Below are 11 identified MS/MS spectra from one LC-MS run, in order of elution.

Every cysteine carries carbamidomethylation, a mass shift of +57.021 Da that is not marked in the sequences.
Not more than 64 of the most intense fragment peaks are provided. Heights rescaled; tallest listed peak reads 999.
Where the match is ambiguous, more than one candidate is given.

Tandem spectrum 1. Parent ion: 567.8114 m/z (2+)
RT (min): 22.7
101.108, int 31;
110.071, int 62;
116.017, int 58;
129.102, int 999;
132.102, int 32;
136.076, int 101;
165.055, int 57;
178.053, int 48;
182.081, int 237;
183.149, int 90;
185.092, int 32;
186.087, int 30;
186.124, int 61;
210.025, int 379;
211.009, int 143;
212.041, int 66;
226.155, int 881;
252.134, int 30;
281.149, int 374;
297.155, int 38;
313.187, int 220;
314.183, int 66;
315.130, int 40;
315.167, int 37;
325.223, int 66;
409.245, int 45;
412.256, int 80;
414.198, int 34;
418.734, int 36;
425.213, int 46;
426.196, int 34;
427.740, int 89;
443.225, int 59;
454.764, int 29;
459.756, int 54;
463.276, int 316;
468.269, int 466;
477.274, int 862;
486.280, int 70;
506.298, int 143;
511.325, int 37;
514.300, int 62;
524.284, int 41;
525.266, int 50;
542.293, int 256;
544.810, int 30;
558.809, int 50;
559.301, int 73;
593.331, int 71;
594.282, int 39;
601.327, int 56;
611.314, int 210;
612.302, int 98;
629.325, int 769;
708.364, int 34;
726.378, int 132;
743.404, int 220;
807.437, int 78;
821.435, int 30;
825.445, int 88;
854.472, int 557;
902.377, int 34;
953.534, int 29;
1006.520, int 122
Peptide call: KGQEVSPKVY
Match probability: 99%
Formula: C51H83N13O16
Share of listed intensity explained: 70%
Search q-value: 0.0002
Observed mass: 1133.608 Da
Peaks accounted for: a1 at 101.108, imm(Y) at 136.076, y1 at 182.081, internal SP at 185.092, internal GQ at 186.087, b2 at 186.124, internal PK at 226.155, y2 at 281.149, b3-NH3 at 297.155, internal SPK at 313.187, b3 at 314.183, internal GQE at 315.130, b6^2+ at 315.167, internal PKV at 325.223, y3 at 409.245, internal VSPK at 412.256, internal GQEV at 414.198, b8-H2O^2+ at 418.734, b4-H2O at 425.213, b4-NH3 at 426.196, b8^2+ at 427.740, b4 at 443.225, b9-H2O^2+ at 468.269, b9^2+ at 477.274, y4 at 506.298, a5 at 514.300, b5-H2O at 524.284, b5-NH3 at 525.266, b5 at 542.293, precursor-H2O^2+ at 558.809, precursor-NH3^2+ at 559.301, y5 at 593.331, a6 at 601.327, b6-H2O at 611.314, b6-NH3 at 612.302, b6 at 629.325, b7-H2O at 708.364, b7 at 726.378, y7 at 821.435, b8 at 854.472, b9 at 953.534, y9 at 1006.520

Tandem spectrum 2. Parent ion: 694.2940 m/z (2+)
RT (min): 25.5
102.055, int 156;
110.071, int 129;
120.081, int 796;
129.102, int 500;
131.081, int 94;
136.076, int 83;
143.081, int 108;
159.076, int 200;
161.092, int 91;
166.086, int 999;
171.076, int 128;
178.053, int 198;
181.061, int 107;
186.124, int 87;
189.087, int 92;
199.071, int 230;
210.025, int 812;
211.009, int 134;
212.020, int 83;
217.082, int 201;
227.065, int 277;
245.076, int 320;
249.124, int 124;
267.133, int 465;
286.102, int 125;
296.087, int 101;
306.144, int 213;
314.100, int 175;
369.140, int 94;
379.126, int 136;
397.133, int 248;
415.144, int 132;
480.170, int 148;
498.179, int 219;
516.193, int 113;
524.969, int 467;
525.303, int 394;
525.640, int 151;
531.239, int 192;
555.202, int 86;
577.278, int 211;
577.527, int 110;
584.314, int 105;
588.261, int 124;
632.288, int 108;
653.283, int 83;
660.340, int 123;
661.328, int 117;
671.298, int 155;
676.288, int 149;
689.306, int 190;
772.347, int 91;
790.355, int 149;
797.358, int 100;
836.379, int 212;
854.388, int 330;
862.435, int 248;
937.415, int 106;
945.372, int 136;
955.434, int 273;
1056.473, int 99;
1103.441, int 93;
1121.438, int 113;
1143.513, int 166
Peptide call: EDSTTGKEDTGTF
Match probability: 99%
Formula: C56H86N14O27
Share of listed intensity explained: 48%
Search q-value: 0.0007
Observed mass: 1386.573 Da
Peaks accounted for: a1 at 102.055, imm(F) at 120.081, internal TG-CO at 131.081, internal TG at 159.076, internal ST-CO at 161.092, y1 at 166.086, internal ST-H2O at 171.076, internal GK at 186.124, internal ST at 189.087, a2 at 217.082, b2-H2O at 227.065, b2 at 245.076, y2-H2O at 249.124, y2 at 267.133, y3-H2O at 306.144, b3-H2O at 314.100, b4-H2O at 415.144, b5-H2O at 516.193, y7 at 797.358, y8-H2O at 836.379, y8 at 854.388, y9-H2O at 937.415, b9-H2O at 945.372, y9 at 955.434, y10 at 1056.473, b11-H2O at 1103.441, y11 at 1143.513

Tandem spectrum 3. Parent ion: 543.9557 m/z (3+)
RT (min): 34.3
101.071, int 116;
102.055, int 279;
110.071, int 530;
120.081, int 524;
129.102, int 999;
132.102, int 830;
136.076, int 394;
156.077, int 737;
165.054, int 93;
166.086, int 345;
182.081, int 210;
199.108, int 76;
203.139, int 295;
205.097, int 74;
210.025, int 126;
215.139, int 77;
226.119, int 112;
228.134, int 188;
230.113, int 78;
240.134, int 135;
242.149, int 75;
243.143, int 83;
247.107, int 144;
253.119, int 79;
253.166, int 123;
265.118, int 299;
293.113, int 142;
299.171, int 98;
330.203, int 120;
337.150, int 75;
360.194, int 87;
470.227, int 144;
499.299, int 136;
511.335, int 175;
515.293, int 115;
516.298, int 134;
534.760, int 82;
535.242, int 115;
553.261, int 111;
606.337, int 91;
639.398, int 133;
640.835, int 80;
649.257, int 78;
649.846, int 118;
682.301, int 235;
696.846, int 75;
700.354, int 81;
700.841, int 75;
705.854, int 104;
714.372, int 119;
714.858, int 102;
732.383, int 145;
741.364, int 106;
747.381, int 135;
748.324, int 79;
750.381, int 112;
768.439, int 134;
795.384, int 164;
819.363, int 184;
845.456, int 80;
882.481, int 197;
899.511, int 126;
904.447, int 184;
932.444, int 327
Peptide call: LRLQQENKSNSEAL
Match probability: 99%
Formula: C67H116N22O25
Share of listed intensity explained: 25%
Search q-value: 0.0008
Observed mass: 1628.845 Da
Peaks accounted for: imm(Q) at 101.071, imm(E) at 102.055, y1 at 132.102, y2 at 203.139, b2-NH3 at 253.166, b4 at 511.335, b10^2+ at 606.337, b5 at 639.398, b11-H2O^2+ at 640.835, b11^2+ at 649.846, b12-NH3^2+ at 705.854, b12^2+ at 714.372, b13-NH3^2+ at 741.364, y13-NH3^2+ at 750.381, b6 at 768.439, b7 at 882.481

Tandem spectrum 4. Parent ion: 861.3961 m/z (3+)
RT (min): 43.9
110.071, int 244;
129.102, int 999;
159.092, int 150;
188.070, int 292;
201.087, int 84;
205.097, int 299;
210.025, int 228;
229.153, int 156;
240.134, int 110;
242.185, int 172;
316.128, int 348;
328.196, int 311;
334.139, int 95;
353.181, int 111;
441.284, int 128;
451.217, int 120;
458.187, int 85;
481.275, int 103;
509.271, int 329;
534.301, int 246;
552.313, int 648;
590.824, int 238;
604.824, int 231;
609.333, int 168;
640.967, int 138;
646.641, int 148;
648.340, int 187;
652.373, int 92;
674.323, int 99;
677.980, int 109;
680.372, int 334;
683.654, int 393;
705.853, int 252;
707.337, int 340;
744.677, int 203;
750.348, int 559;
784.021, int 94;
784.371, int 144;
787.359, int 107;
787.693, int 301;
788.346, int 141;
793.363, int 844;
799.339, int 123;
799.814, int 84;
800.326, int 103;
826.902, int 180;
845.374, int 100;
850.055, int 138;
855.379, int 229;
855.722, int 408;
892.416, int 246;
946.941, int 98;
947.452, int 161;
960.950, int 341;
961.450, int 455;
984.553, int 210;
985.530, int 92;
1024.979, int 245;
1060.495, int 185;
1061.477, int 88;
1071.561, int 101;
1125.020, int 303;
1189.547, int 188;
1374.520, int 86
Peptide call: KEIRSQLESHSDQNMHQAEEW
Match probability: 99%
Formula: C107H164N34O39S
Share of listed intensity explained: 37%
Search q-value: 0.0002
Observed mass: 2581.166 Da
Peaks accounted for: imm(H) at 110.071, imm(W) at 159.092, y1 at 205.097, b2-H2O at 240.134, y2-H2O at 316.128, y2 at 334.139, internal QAEE at 458.187, b10^2+ at 604.824, b11^2+ at 648.340, b12^2+ at 705.853, y6 at 799.339, y13^2+ at 799.814, b14^2+ at 826.902, precursor-H2O^3+ at 855.379, precursor-NH3^3+ at 855.722, b15^2+ at 892.416, b16^2+ at 960.950, b16^2+ isotope at 961.450, b8 at 984.553, b17^2+ at 1024.979, b18^2+ at 1060.495, b9 at 1071.561, b19^2+ at 1125.020, b20^2+ at 1189.547, y11 at 1374.520

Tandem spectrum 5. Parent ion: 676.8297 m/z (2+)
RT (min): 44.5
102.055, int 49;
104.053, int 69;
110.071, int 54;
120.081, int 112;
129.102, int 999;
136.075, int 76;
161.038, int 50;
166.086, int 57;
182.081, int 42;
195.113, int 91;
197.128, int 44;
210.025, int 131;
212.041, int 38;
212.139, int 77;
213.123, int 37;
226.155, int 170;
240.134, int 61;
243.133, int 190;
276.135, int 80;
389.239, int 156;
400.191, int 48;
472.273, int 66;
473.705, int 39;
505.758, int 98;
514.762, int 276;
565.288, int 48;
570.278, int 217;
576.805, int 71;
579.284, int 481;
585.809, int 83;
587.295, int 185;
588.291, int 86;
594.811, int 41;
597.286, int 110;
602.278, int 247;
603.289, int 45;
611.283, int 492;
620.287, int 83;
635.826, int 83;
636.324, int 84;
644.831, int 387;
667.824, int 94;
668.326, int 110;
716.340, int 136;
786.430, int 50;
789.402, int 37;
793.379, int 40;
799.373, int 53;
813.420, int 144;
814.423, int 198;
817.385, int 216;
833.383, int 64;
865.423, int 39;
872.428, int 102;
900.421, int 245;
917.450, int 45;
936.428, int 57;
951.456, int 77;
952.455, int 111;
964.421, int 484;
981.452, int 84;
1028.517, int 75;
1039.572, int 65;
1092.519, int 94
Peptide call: RALMDETM(ox)KEL
Match probability: 99%
Formula: C55H97N15O20S2
Share of listed intensity explained: 41%
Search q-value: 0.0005
Observed mass: 1351.645 Da
Peaks accounted for: imm(E) at 102.055, imm(M) at 104.053, y2-H2O at 243.133, y3 at 389.239, b7-H2O^2+ at 400.191, b4 at 472.273, b8-H2O^2+ at 473.705, b5 at 587.295, b10-H2O^2+ at 602.278, b10^2+ at 611.283, precursor-CH4SO^2+ at 644.831, precursor-H2O^2+ at 667.824, precursor-H2O^2+ isotope at 668.326, b6 at 716.340, b7-H2O at 799.373, b7 at 817.385, b8-CH4SO at 900.421, a8 at 936.428, b8 at 964.421, b9-CH4SO at 1028.517, b9 at 1092.519

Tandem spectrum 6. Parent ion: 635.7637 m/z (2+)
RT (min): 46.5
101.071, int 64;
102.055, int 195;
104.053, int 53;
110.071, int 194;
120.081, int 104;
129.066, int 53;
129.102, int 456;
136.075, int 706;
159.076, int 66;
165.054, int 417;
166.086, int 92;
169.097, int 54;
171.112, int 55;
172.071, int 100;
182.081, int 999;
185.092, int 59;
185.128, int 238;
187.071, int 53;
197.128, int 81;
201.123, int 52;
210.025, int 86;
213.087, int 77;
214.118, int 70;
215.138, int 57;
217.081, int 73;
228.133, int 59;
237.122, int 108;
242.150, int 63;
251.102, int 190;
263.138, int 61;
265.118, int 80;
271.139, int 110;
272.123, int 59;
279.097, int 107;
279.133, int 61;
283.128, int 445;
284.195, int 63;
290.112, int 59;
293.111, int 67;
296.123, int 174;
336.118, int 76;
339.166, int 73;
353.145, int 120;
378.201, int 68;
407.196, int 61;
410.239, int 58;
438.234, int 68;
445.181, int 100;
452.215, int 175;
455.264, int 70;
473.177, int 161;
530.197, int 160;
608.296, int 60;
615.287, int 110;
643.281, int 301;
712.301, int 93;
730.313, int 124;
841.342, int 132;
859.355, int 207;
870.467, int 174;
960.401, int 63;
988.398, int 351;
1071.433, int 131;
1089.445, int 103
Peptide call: DYGHGLSEETY
Match probability: 99%
Formula: C55H75N13O22
Share of listed intensity explained: 57%
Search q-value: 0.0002
Observed mass: 1269.513 Da
Peaks accounted for: imm(E) at 102.055, imm(H) at 110.071, imm(Y) at 136.075, internal GL at 171.112, y1 at 182.081, internal LS at 201.123, internal SE at 217.081, a2 at 251.102, y2-H2O at 265.118, b2 at 279.097, y2 at 283.128, b3 at 336.118, a4 at 445.181, b4 at 473.177, b5 at 530.197, a6 at 615.287, b6 at 643.281, b7-H2O at 712.301, b7 at 730.313, b8-H2O at 841.342, b8 at 859.355, a9 at 960.401, b9 at 988.398, b10-H2O at 1071.433, b10 at 1089.445

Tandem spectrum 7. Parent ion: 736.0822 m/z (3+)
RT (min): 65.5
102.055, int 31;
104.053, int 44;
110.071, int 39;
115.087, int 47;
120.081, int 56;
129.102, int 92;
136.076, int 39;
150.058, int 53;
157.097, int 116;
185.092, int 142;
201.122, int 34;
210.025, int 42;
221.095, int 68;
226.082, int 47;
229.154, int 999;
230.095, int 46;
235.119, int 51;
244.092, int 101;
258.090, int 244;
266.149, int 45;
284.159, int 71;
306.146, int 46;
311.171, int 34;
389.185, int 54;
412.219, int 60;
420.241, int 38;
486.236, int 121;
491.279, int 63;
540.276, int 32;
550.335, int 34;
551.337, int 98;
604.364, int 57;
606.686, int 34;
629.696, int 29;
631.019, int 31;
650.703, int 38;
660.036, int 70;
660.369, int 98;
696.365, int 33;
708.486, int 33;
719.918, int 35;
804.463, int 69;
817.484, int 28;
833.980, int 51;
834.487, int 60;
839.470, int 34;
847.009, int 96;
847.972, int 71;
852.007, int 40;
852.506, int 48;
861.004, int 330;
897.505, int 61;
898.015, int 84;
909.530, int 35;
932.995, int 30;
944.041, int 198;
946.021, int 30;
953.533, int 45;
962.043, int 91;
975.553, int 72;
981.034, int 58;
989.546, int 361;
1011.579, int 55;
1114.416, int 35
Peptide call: SPVQQGVIIKRKSGEIPCPL
Match probability: 90%
Formula: C97H168N28O28S
Share of listed intensity explained: 61%
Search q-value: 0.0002
Observed mass: 2205.225 Da
Peaks accounted for: imm(E) at 102.055, a2 at 157.097, b2 at 185.092, y2 at 229.154, internal PC-CO at 230.095, internal PC at 258.090, b3-H2O at 266.149, b3 at 284.159, y3 at 389.185, b4 at 412.219, y4 at 486.236, b5 at 540.276, b7 at 696.365, b15^2+ at 804.463, y15^2+ at 833.980, y15^2+ isotope at 834.487, b16-H2O^2+ at 852.007, b16-H2O^2+ isotope at 852.506, b16^2+ at 861.004, y16^2+ at 898.015, b17^2+ at 909.530, y17-NH3^2+ at 953.533, y17^2+ at 962.043, b18-NH3^2+ at 981.034, b18^2+ at 989.546, y18^2+ at 1011.579

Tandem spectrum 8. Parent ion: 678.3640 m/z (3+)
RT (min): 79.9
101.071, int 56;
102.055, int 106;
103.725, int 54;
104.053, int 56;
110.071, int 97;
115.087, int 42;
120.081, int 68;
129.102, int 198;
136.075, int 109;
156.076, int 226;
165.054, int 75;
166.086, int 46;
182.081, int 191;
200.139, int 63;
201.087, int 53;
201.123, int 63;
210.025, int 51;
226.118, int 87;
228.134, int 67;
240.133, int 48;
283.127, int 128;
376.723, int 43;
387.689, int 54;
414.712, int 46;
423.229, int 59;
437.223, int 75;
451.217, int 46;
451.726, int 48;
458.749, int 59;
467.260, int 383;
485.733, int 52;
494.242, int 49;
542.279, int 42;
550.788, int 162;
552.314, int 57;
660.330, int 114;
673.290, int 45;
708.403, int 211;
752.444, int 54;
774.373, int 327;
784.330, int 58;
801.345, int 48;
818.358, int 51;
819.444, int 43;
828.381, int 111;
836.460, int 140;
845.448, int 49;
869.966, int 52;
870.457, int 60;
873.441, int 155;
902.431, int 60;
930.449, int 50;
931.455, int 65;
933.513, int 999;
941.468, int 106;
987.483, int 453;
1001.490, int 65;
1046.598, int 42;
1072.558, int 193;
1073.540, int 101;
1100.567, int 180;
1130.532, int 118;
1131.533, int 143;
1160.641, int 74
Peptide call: TRSLSDNVNLPQGVRTIY
Match probability: 99%
Formula: C87H145N27O29
Share of listed intensity explained: 61%
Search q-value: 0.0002
Observed mass: 2032.070 Da
Peaks accounted for: imm(Q) at 101.071, imm(Y) at 136.075, y1 at 182.081, internal NL-CO at 200.139, internal SL at 201.123, internal PQ at 226.118, internal NL at 228.134, b7^2+ at 387.689, b8^2+ at 437.223, y8-NH3^2+ at 458.749, y8^2+ at 467.260, b9-NH3^2+ at 485.733, b9^2+ at 494.242, b10-NH3^2+ at 542.279, b10^2+ at 550.788, y4 at 552.314, b6 at 660.330, y6 at 708.403, b7 at 774.373, b15^2+ at 819.444, y7 at 836.460, a8 at 845.448, b16^2+ at 869.966, b8 at 873.441, y8 at 933.513, b9 at 987.483, y9 at 1046.598, b10 at 1100.567, y10 at 1160.641

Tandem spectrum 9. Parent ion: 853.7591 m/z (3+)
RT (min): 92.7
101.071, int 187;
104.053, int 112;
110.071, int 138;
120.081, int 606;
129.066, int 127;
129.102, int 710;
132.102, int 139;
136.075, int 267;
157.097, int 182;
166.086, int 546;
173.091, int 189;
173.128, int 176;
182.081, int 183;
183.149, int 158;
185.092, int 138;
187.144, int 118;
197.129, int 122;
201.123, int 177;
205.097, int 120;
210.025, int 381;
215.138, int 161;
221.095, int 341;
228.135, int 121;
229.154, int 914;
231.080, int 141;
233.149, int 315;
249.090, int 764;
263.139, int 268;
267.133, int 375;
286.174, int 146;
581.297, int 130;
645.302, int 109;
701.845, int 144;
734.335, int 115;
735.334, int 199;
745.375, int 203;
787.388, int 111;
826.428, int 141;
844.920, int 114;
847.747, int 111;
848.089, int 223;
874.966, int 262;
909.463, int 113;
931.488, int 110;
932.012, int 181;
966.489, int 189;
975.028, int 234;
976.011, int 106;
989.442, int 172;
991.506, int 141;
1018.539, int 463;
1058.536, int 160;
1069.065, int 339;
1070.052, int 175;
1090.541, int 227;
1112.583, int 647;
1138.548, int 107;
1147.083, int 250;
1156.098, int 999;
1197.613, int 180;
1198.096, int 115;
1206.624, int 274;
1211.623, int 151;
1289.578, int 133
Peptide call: M(ox)TSSTSSIGGISSRARLLQDDITF
Match probability: 90%
Formula: C106H179N31O40S
Share of listed intensity explained: 53%
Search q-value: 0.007
Observed mass: 2558.255 Da
Peaks accounted for: imm(Q) at 101.071, imm(M) at 104.053, imm(F) at 120.081, y1 at 166.086, internal SI-CO at 173.128, b2-CH4SO at 185.092, internal IT-CO at 187.144, internal IT-H2O at 197.129, internal SI at 201.123, internal IT at 215.138, a2 at 221.095, internal IGG at 228.135, b2-H2O at 231.080, b2 at 249.090, y2 at 267.133, precursor-NH3^3+ at 848.089, y16^2+ at 874.966, y18^2+ at 975.028, y19^2+ at 1018.539, y20^2+ at 1069.065, b21^2+ at 1090.541, y21^2+ at 1112.583, b22^2+ at 1147.083, y22^2+ at 1156.098, b23^2+ at 1197.613, y23-NH3^2+ at 1198.096, y23^2+ at 1206.624

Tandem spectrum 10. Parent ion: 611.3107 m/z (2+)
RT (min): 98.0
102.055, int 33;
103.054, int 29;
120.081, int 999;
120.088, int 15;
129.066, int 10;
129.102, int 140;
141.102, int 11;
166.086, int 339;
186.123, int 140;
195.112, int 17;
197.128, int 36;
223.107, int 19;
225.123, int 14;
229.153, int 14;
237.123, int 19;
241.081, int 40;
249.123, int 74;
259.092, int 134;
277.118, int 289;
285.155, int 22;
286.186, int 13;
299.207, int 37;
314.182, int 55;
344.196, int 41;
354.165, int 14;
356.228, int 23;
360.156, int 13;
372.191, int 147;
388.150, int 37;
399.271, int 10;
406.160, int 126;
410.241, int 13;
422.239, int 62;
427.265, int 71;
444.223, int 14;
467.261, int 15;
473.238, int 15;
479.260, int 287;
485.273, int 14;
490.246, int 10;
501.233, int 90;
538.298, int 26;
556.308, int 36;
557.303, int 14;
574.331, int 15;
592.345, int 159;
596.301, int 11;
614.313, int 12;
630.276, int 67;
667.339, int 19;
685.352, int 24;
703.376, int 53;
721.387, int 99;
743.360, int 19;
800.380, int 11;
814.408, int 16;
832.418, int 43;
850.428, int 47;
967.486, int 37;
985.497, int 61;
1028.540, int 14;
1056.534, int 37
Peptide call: (pyro)-QLFEELGKGAF
Match probability: 99%
Formula: C58H84N12O17
Share of listed intensity explained: 86%
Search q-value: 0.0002
Observed mass: 1220.607 Da
Peaks accounted for: imm(E) at 102.055, imm(F) at 120.081, internal GA at 129.066, y1 at 166.086, internal GK at 186.123, a2 at 197.128, b2 at 225.123, y2 at 237.123, internal EE-H2O at 241.081, internal FE-CO at 249.123, internal EE at 259.092, internal FE at 277.118, internal LGK at 299.207, internal GKGA at 314.182, a3 at 344.196, internal LGKG at 356.228, b3 at 372.191, internal FEE-H2O at 388.150, internal FEE at 406.160, y4 at 422.239, a4 at 473.238, y5 at 479.260, y9-H2O^2+ at 490.246, b4 at 501.233, y6 at 592.345, b5 at 630.276, y7-H2O at 703.376, y7 at 721.387, b6 at 743.360, b7 at 800.380, y8-H2O at 832.418, y8 at 850.428, b9-H2O at 967.486, b9 at 985.497, a10 at 1028.540, b10 at 1056.534

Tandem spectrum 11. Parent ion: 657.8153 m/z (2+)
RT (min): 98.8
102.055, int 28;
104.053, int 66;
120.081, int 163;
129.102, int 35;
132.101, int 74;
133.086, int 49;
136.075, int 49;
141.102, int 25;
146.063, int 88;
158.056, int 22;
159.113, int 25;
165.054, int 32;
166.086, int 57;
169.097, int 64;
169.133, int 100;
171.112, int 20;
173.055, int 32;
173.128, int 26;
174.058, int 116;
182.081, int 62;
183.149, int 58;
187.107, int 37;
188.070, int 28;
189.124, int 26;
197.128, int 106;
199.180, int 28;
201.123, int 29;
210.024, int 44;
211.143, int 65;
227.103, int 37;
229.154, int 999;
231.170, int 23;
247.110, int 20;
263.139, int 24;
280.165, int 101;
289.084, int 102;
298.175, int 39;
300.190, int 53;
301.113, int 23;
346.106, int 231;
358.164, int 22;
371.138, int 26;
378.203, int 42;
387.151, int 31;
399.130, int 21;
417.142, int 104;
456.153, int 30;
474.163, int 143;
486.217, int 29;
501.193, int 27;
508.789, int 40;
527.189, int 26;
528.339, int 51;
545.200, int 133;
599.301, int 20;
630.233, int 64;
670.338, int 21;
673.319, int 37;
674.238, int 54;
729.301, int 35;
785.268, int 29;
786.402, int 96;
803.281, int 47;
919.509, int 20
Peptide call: (ac)-MDGAGAEEVLAPL
Match probability: 99%
Formula: C56H91N13O21S
Share of listed intensity explained: 59%
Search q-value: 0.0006
Observed mass: 1313.616 Da
Peaks accounted for: imm(E) at 102.055, imm(M) at 104.053, y1 at 132.101, internal AP-CO at 141.102, a1 at 146.063, internal AP at 169.097, internal DG at 173.055, b1 at 174.058, y2-H2O at 211.143, y2 at 229.154, b2 at 289.084, y3 at 300.190, internal DGAG at 301.113, b3 at 346.106, internal GAEE at 387.151, b4-H2O at 399.130, b4 at 417.142, b5-H2O at 456.153, b5 at 474.163, b6-H2O at 527.189, b6 at 545.200, b7 at 674.238, b8-H2O at 785.268, b8 at 803.281

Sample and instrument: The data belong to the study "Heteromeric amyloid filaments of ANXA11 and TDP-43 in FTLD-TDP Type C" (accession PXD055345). The sample material stems from Homo sapiens. The sample: material: prefrontal cortex, sarkosyl-insoluble filament extract; clinical group: FTLD-TDP type C; extract: sarkosyl-insoluble, chymotrypsin digest; fraction: 1. Proteolysis: chymotrypsin. MS instrument: Q Exactive Plus | fragmentation: HCD.